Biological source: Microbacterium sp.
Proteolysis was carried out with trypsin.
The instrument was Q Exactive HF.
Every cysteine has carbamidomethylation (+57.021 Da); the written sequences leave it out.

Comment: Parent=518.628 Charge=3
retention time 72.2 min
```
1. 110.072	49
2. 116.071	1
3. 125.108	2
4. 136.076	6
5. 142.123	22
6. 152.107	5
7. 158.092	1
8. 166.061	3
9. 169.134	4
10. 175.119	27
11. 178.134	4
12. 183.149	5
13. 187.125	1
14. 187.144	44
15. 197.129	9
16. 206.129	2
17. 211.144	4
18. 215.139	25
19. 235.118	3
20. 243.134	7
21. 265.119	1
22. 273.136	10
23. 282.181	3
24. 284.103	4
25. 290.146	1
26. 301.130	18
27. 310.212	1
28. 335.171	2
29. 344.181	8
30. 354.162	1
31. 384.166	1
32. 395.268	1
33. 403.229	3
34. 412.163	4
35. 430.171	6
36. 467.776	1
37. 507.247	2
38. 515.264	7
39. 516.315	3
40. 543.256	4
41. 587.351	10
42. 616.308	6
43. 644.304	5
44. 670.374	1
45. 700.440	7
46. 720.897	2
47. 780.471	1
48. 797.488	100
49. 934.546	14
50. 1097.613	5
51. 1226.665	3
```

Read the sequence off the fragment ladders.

A neutral mass of 1552.862 Da follows from the precursor at m/z 518.628 with charge 3+.

y series (read from the C-terminus; start 19.018, water plus a proton):
y1 175.119: +156.101 = R
y2 290.146: +115.027 = D
y3 403.229: +113.083 = L/I
y4 516.315: +113.086 = L/I
y5 587.351: +71.036 = A
y6 700.440: +113.089 = L/I
y7 797.488: +97.048 = P
y8 934.546: +137.058 = H
y9 1097.613: +163.067 = Y
y10 1226.665: +129.052 = E
Difference between MH+ and the last y ion: 327.20 = an unassigned stretch

Combined: (327.20 Da)EYHPLALLDR. These steps give only the mass of each gap. L = Leu or Ile.

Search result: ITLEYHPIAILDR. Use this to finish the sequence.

327.20 Da is ITL, whose residues add up to 327.216.
Peptide mass: 1552.861 Da (calculated).

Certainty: confident
Peaks accounted for: 175.12: y1; 290.15: y2; 403.23: y3; 516.32: y4; 587.35: y5; 700.44: y6; 797.49: y7; 934.55: y8; 467.78: y8^2+; 1097.61: y9; 1226.67: y10; 670.37: y11^2+; 720.90: y12^2+; 215.14: b2; 158.09: y1-17; 197.13: b2-18; 310.21: b3-18; 187.14: a2; 183.15: int(PI-28); 211.14: int(PI); 235.12: int(HP); 243.13: int(LE); 273.14: int(YH-28); 282.18: int(PIA); 301.13: int(YH); 344.18: int(TLE); 395.27: int(PIAI); 412.16: int(EYH-18); 430.17: int(EYH); 507.25: int(TLEY); 543.26: int(LEYH); 110.07: H immonium; 136.08: Y immonium